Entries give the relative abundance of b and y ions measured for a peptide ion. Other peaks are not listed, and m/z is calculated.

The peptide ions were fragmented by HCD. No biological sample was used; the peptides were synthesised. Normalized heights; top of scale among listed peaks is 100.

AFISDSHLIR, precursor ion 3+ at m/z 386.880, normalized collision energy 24
175.119 -> 7 [y1]
219.113 -> 26 [b2]
269.677 -> 8 [y4 2+]
288.203 -> 7 [y2]
313.193 -> 26 [y5 2+]
370.706 -> 13 [y6 2+]
401.287 -> 15 [y3]
414.222 -> 100 [y7 2+]
470.764 -> 97 [y8 2+]
538.346 -> 9 [y4]
544.298 -> 10 [y9 2+]
625.378 -> 14 [y5]
740.405 -> 19 [y6]
827.437 -> 38 [y7]

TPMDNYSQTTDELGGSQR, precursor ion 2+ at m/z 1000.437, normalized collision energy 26
175.119 -> 20 [y1]
199.108 -> 14 [b2]
303.178 -> 14 [y2]
330.148 -> 12 [b3]
390.210 -> 5 [y3]
445.175 -> 41 [b4]
447.231 -> 25 [y4]
504.252 -> 82 [y5]
559.218 -> 23 [b5]
617.337 -> 43 [y6]
722.281 -> 62 [b6]
746.379 -> 41 [y7]
809.313 -> 15 [b7]
861.406 -> 32 [y8]
901.386 -> 20 [y16 2+]
937.372 -> 19 [b8]
949.913 -> 75 [y17 2+]
962.454 -> 56 [y9]
1038.420 -> 12 [b9]
1063.501 -> 83 [y10]
1139.467 -> 4 [b10]
1191.560 -> 41 [y11]
1254.494 -> 12 [b11]
1278.592 -> 100 [y12]
1441.655 -> 25 [y13]
1496.621 -> 7 [b13]
1555.698 -> 16 [y14]
1670.725 -> 12 [y15]

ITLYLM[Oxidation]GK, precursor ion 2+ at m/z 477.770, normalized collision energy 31
147.113 -> 15 [y1]
204.134 -> 8 [y2]
215.139 -> 49 [b2]
351.170 -> 29 [y3]
370.704 -> 5 [y6 2+]
421.228 -> 2 [y7 2+]
464.254 -> 43 [y4]
491.286 -> 2 [b4]
627.317 -> 63 [y5]
740.401 -> 100 [y6]
841.449 -> 60 [y7]

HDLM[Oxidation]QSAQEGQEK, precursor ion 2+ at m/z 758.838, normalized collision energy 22
147.113 -> 11 [y1]
253.093 -> 100 [b2]
276.155 -> 9 [y2]
366.177 -> 33 [b3]
461.235 -> 49 [y4]
513.213 -> 50 [b4]
590.278 -> 17 [y5]
641.271 -> 31 [b5]
690.309 -> 40 [y12 2+]
718.337 -> 19 [y6]
789.374 -> 35 [y7]
876.406 -> 17 [y8]
927.399 -> 40 [b8]
1004.464 -> 33 [y9]
1056.442 -> 50 [b9]
1264.584 -> 73 [y11]
1370.564 -> 15 [b12]
1379.611 -> 33 [y12]